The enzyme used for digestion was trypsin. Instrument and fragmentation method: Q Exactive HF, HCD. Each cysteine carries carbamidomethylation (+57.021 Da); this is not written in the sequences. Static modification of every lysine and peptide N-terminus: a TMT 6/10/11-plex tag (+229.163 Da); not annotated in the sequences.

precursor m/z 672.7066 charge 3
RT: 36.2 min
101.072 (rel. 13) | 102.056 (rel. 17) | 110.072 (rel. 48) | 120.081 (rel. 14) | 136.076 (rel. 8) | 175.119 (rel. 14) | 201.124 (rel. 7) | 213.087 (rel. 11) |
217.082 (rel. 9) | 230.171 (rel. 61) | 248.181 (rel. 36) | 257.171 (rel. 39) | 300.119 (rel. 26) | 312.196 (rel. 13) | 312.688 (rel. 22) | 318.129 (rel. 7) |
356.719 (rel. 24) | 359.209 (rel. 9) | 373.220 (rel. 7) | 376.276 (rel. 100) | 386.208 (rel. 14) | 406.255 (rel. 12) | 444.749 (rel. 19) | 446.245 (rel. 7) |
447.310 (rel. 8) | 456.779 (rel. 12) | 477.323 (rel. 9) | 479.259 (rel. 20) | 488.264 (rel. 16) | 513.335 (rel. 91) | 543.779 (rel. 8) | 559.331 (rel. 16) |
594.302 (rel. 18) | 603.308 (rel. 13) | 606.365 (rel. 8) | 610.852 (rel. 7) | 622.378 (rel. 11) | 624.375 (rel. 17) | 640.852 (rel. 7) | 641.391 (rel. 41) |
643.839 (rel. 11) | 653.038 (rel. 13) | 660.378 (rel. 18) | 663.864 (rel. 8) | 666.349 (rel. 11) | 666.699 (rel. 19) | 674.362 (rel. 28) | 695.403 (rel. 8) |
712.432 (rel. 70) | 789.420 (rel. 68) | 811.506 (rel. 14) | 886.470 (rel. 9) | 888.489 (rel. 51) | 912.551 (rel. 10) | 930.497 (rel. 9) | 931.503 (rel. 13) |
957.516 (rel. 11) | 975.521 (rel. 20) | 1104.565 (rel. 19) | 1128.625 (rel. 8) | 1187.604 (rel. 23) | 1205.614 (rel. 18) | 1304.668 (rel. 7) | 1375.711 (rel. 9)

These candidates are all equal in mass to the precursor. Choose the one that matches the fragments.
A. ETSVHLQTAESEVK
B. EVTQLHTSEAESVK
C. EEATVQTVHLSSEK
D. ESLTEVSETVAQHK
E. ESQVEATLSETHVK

Option D, ESLTEVSETVAQHK.

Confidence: 0.99
Fragment annotation: Imm-Q = 101.072; Imm-E = 102.056; Imm-H = 110.072; internal-SL = 201.124; internal-SE = 217.082; cleaved tag = 230.171; y2^2 = 257.171; internal-SET-18 = 300.119; y3-17^2 = 312.688; internal-SET = 318.129; y4^2 = 356.719; b1 = 359.209; y1 = 376.276; y5^2 = 406.255; b2 = 446.245; y6^2 = 456.779; y2 = 513.335; b3 = 559.331; y3-17 = 624.375; y3 = 641.391; b4 = 660.378; p-18^3 = 666.699; y4-17 = 695.403; y4 = 712.432; b5 = 789.420; y5 = 811.506; b6 = 888.489; y6 = 912.551; b7-18 = 957.516; b7 = 975.521; b8 = 1104.565; y8 = 1128.625; b9-18 = 1187.604; b9 = 1205.614; b10 = 1304.668; b11 = 1375.711